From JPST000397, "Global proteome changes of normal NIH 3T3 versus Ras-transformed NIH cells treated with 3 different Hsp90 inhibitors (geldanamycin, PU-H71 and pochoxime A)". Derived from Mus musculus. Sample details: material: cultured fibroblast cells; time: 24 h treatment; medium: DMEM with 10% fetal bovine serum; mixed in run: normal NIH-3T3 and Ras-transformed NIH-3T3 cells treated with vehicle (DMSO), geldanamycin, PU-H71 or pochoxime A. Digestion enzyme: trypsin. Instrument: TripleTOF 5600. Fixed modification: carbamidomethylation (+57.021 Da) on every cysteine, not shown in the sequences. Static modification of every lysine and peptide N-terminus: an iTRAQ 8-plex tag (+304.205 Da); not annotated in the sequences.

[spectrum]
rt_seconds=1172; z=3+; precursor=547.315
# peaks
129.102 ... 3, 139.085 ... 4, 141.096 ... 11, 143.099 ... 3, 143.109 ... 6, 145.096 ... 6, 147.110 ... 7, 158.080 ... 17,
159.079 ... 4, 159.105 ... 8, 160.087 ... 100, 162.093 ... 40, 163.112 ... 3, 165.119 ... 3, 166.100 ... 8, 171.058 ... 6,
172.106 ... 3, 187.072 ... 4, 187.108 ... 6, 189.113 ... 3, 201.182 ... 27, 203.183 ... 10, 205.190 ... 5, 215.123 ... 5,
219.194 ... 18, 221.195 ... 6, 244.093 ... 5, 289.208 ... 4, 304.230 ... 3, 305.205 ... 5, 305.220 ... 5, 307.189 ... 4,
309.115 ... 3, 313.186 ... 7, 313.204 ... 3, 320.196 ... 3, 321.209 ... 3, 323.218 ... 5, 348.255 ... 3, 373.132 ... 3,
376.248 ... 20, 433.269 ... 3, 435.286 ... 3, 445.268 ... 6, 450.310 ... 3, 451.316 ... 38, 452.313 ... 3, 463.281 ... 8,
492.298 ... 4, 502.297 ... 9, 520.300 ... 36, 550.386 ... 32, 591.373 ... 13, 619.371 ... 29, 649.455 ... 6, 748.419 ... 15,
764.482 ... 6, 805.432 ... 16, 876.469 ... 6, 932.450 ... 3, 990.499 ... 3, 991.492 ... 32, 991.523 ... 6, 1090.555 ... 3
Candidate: ASGVEGADVVK
ID confidence: very strong, 99%
PTMs: only the fixed ones; Chemical formula: C57[13C]14H122N18[15N]2O23; Calculated monoisotopic mass: 1638.9402 Da; Share of listed intensity explained: 43%; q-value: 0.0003; From protein: Hexokinase-1 (Hk1, P17710); Species: Mus musculus; Order taken from the database: none
Assignments: 451.316 y1 | 550.386 y2 | 649.455 y3 | 764.482 y4 | 376.248 b1 | 463.281 b2 | 520.300 b3 | 619.371 b4 | 748.419 b5 | 805.432 b6 | 876.469 b7 | 991.492 b8 | 1090.555 b9 | 445.268 b2-H2O | 502.297 b3-H2O | 348.255 a1 | 435.286 a2 | 591.373 a4 | 244.093 int GAD | 373.132 int EGAD